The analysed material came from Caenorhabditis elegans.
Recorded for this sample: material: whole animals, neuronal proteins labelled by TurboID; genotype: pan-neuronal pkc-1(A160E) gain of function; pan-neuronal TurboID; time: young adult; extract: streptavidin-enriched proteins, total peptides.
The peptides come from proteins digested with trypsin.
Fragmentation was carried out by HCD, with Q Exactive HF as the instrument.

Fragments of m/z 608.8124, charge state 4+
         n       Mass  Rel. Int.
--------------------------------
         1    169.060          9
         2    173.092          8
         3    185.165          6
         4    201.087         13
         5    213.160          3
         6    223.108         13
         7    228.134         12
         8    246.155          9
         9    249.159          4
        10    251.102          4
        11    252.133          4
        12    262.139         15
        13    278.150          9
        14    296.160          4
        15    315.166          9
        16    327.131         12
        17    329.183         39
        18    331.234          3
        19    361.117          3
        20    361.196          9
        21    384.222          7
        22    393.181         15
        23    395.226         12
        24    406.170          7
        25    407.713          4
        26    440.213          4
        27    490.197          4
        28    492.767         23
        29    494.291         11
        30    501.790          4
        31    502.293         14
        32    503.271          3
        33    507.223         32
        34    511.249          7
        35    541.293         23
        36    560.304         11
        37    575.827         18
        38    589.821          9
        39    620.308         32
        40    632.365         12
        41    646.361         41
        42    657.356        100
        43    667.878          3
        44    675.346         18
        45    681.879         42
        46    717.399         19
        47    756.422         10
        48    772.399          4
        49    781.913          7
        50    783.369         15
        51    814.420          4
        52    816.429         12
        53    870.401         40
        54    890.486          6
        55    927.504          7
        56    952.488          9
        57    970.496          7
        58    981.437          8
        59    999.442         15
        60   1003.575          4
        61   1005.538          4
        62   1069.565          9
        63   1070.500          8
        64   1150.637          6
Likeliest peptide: KADKAYHIGPPLAAESYLNMDK 0.99
Modified residues: none
Molecular formula: C109H170N28O33S
Error: -0.0 ppm
Bonds covered: 15 of 21
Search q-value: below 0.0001
Protein: Methylcrotonoyl-CoA carboxylase subunit alpha, mitochondrial (mccc-1, O45430)
Organism: Caenorhabditis elegans
Precursor neutral mass: 2431.220 Da
Residues whose order the peaks leave open: K1-D3, K4-H7, D21-K22
Explained peaks: 681.879: b13++ | 646.361: b12++ | 870.401: y7+ | 620.308: y5+ | 507.223: y4+ | 541.293: b10++ | 492.767: b9++ | 717.399: b14++ | 262.139: y2+ | 783.369: y6+ | 393.181: y3+ | 999.442: y8+ | 223.108: internal SY-CO | 201.087: internal AE | 228.134: internal LN | 816.429: b16-H2O++ | 589.821: b11++ | 361.196: b10+++ | 315.166: b3+ | 173.092: internal AE-CO | 981.437: y8-H2O+ | 781.913: b15++ | 927.504: b8+ | 490.197: y4-NH3+ | 814.420: b7+ | 407.713: b7++ | 251.102: internal SY | 252.133: internal GPP | 361.117: internal NMD